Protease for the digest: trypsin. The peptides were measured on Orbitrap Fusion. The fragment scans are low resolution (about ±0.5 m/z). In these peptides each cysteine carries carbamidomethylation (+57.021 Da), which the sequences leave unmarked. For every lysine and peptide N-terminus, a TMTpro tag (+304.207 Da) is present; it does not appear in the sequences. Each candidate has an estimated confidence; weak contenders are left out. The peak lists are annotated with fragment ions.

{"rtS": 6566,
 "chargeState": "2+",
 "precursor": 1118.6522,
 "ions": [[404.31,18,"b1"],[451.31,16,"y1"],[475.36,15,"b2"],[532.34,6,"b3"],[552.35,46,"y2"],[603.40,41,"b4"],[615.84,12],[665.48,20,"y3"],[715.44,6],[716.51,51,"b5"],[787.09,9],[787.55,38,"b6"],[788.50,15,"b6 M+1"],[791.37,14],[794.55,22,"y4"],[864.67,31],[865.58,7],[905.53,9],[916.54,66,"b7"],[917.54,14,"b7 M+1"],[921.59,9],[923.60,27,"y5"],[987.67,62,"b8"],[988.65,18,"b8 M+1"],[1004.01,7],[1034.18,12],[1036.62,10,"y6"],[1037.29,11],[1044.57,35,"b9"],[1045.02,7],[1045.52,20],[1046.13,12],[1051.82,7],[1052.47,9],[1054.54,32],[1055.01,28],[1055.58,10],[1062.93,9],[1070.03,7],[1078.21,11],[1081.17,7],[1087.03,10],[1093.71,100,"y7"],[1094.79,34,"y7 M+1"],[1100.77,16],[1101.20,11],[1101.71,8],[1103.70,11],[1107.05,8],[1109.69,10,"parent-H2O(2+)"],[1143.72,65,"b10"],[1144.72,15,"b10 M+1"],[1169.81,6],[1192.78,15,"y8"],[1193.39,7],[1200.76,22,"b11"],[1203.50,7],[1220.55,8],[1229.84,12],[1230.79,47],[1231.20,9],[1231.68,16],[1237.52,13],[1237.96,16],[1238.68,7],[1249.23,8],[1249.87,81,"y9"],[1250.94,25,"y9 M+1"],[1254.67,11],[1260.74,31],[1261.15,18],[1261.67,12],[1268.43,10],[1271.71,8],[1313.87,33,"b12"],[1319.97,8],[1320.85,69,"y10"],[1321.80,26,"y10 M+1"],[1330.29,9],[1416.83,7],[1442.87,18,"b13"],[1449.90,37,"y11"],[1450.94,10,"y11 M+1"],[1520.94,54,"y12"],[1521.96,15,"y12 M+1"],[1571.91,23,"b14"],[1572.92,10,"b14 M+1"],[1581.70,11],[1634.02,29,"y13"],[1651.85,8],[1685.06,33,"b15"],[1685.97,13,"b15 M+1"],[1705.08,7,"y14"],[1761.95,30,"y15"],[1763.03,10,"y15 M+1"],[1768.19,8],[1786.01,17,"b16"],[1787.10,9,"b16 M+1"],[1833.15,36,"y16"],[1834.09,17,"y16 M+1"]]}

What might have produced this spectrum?
VAGALAEAGVGLEEITK
Confidence: near certain, 99%

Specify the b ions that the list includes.
b1, b2, b3, b4, b5, b6, b7, b8, b9, b10, b11, b12, b13, b14, b15 and b16.

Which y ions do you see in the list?
y1, y2, y3, y4, y5, y6, y7, y8, y9, y10, y11, y12, y13, y14, y15 and y16.

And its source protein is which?
Triokinase/FMN cyclase (TKFC, A0A1D5QHT8), residues 163 to 179; number of other genes with the same peptide: 2.

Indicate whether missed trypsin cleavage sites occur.
Count: 0.